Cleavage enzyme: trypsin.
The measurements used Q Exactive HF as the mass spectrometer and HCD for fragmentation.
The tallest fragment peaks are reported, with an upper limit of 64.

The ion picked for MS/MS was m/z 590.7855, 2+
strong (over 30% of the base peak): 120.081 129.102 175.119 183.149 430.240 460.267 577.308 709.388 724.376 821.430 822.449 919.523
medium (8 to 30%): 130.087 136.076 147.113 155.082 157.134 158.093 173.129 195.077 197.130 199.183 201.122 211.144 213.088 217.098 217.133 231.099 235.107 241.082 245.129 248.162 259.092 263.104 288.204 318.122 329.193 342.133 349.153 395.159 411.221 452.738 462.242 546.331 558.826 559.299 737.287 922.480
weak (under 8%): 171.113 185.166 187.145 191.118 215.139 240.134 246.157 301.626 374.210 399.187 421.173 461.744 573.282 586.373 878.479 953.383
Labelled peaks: 175.119 y1+, 329.193 y3+, 430.240 y4+, 577.308 y5+, 724.376 y6+, 821.430 y7+, 411.221 y7++, 922.480 y8+, 461.744 y8++, 259.092 b2+, 158.093 y1-NH3+, 559.299 y5-H2O+, 452.738 y8-H2O++, 241.082 b2-H2O+, 342.133 b3-H2O+, 231.099 a2+, 120.081 imm. F
Best match: EETPFFTGPR
Certainty: secure, 99%
Mods: none
Formula: C54H77N13O17
Calculated mass: 1179.5560 Da
Matched intensity: 38%
Neutral mass: 1179.556 Da
Residues whose order the peaks leave open: G8-P9